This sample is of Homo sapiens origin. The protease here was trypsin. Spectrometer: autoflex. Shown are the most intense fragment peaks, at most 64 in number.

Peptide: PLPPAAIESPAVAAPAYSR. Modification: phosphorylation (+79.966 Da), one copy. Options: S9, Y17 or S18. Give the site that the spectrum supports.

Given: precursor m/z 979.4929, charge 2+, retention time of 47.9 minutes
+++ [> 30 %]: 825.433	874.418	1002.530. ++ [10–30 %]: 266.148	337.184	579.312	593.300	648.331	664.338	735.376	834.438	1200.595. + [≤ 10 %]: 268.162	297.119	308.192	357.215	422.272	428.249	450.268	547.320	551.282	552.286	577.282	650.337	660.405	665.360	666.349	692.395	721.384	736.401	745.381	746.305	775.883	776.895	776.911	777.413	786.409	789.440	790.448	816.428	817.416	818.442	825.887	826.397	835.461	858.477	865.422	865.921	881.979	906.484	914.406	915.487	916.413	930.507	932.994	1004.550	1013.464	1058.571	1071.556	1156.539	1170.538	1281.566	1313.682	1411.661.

y7 at 735.376, y8 at 834.438 and y10 at 1002.530 can be matched with the modification on S9, but not with it on Y17. y7 at 735.376, y8 at 834.438 and y10 at 1002.530: consistent with S9, not with S18. The location is S9: PLPPAAIES(+79.97)PAVAAPAYSR.

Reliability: 0.99
Ion assignments:
- 266.148: int PPA
- 268.162: int PAV
- 308.192: b3
- 337.184: int PPAA
- 450.268: int PPAAI
- 547.320: b6
- 579.312: int PPAAIE
- 593.300: y5
- 660.405: b7
- 664.338: y6
- 735.376: y7
- 776.911: y16-H3PO4++
- 789.440: b8
- 816.428: y8-H2O
- 817.416: y8-NH3
- 825.433: y17-H3PO4++
- 825.887: y16++
- 834.438: y8
- 858.477: b9-H3PO4
- 865.422: y17-H2O++
- 865.921: y17-NH3++
- 874.418: y17++
- 881.979: y18-H3PO4++
- 930.507: parent-H3PO4++
- 1002.530: y10
- 1071.556: y11-H3PO4
- 1200.595: y12-H3PO4
- 1281.566: y12-NH3
- 1313.682: y13-H3PO4
- 1411.661: y13